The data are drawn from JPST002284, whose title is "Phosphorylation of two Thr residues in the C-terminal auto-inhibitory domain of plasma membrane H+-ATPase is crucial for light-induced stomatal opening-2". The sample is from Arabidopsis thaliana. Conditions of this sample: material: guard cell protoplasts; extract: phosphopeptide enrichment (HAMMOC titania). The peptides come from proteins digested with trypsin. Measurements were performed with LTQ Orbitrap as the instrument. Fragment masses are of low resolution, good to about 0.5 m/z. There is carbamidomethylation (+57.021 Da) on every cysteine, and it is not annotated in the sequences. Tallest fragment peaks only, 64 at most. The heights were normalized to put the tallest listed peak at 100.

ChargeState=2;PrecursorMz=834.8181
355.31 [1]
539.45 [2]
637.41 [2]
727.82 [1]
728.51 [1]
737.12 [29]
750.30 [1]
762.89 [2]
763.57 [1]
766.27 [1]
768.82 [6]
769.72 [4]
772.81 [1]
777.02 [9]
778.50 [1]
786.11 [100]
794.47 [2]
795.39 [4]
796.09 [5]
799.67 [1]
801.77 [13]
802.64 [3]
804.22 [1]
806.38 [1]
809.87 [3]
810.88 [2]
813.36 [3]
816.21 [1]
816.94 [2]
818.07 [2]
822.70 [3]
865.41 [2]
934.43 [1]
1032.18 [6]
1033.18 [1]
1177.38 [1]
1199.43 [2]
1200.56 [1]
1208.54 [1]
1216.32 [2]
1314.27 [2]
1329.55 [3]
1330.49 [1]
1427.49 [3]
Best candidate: LKLS(ph)DS(ph)DEEESEK
Posterior probability: 99%
Mods: phosphorylation on S4 and phosphorylation on S6
Molecular formula: C61H103N15O35P2
Precursor error: +0.0 ppm
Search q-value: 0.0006
Precursor neutral mass: 1667.622 Da
Residues whose order the peaks leave open: L1-K2, L3-D5, S6-K13
Marked peaks: 539.45 b5-H3PO4 | 786.11 prec-H3PO4++ | 934.43 y8-H3PO4 | 1032.18 y8 | 1033.18 y8 13C | 1208.54 b10-H3PO4 | 1329.55 y11-H3PO4 | 1330.49 y11-H3PO4 13C | 1427.49 y11